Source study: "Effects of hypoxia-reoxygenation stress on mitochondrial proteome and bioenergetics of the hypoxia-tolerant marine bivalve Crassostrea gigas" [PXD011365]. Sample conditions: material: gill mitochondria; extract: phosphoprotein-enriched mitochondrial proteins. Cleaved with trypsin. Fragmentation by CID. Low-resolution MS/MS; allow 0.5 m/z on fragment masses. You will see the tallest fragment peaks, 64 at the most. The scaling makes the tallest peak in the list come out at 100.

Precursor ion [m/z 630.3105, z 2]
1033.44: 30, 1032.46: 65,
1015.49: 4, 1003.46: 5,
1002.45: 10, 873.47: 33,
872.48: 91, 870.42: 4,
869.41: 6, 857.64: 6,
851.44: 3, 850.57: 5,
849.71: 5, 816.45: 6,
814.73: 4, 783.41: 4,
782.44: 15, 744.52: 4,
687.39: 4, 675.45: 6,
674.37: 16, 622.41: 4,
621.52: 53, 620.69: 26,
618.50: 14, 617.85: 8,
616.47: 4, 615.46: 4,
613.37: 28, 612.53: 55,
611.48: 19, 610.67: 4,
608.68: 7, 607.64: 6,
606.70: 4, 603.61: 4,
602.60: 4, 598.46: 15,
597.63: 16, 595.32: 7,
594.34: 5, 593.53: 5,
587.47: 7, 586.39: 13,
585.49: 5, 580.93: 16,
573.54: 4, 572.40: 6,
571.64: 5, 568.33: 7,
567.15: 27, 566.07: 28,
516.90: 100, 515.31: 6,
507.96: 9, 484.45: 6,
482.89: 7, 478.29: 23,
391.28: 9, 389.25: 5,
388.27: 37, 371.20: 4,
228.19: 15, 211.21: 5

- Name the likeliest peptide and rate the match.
  VQC[+57.0215]PTPVSPM[+15.9949]K
Estimated confidence: secure, 99%

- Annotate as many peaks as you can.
  211.21: b2-17, 228.19: b2, 371.20: b3-17, 388.27: b3 or y7^2, 391.28: y3, 478.29: y4, 507.96: y9-18^2, 516.90: y9^2, 580.93: y10^2, 586.39: b5, 587.47: b5+i, 621.52: parent-18^2, 674.37: y6, 675.45: y6+i, 782.44: b7, 783.41: b7+i, 869.41: b8, 870.42: b8+i, 872.48: y8, 873.47: y8+i, 1015.49: y9-17, 1032.46: y9, 1033.44: y9+i

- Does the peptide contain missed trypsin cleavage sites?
  No missed sites.

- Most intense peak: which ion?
  Assignment for m/z 516.90: y9^2, i.e. the last 9 residues (CPTPVSPMK), charge 2+.